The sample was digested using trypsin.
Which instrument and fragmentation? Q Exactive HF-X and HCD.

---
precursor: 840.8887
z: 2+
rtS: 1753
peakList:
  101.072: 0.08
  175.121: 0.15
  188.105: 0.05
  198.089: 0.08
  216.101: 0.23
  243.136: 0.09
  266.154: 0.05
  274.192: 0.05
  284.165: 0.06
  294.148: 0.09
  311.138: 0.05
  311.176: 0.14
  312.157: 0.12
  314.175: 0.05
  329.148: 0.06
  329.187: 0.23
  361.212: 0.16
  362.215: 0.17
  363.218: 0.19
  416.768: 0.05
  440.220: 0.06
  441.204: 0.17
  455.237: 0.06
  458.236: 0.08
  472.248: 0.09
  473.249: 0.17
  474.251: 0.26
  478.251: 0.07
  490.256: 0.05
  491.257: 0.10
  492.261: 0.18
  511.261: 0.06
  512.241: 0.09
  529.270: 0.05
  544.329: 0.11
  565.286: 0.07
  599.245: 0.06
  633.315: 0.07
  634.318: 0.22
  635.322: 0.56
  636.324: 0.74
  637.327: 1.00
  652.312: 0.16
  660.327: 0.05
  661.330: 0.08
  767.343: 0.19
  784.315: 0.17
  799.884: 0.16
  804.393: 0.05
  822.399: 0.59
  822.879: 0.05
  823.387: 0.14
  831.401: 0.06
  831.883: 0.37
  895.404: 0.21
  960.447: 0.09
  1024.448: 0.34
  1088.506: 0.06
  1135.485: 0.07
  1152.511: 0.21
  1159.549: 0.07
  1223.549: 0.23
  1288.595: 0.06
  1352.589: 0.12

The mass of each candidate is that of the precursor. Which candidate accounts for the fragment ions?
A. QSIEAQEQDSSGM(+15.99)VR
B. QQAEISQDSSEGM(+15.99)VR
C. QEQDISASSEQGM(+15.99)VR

Result: A, QSIEAQEQDSSGM(+15.99)VR. Looking at matched b and y ions, we get 14 for A, 4 for B and 3 for C.

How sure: 0.99
Fragment assignments:
y1: 175.121
y2: 274.192
y4: 478.251
y5: 565.286
y6: 652.312
y7: 767.343
y8: 895.404
y9: 1024.448
y10: 1152.511
y11: 1223.549
y12: 1352.589
b2: 216.101
b3: 329.187
b4: 458.236
b5: 529.270
y8-CH4SO: 831.401
y9-CH4SO: 960.447
y10-CH4SO: 1088.506
y10-NH3: 1135.485
y11-CH4SO: 1159.549
y12-CH4SO: 1288.595
b2-H2O: 198.089
b3-H2O: 311.176
b3-NH3: 312.157
b4-H2O: 440.220
b4-NH3: 441.204
b5-H2O: 511.261
b5-NH3: 512.241
a1: 101.072
a2: 188.105
p-H2O^2+: 831.883
int. EAQ-H2O: 311.138
int. IEA: 314.175
int. EAQ: 329.148